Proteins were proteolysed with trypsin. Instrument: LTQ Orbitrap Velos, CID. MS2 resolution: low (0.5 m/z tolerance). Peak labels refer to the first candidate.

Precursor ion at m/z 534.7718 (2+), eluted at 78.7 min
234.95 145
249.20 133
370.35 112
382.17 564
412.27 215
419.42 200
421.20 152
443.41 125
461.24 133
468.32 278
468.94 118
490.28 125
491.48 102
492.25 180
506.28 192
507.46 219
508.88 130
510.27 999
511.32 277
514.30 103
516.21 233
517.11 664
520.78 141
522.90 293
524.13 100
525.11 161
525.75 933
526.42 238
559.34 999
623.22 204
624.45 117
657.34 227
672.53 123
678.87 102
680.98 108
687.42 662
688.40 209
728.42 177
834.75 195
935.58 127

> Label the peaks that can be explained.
{"y4": 510.27, "b5": 559.34, "parent-H2O(2+)": 525.75, "b6": 687.42, "y3": 382.17, "y4 13C": 511.32, "y5": 657.34, "b4": 412.27, "b6 13C": 688.40, "y4-H2O": 492.25, "y6": 728.42, "b8": 935.58}

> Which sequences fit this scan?
LVQAFQFTD (high)

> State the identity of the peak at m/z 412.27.
m/z 412.27 corresponds to b4, i.e. the first 4 residues (LVQA), charge 1+.

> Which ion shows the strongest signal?
m/z 510.27 is y4: the last 4 residues (QFTD), charge 1+.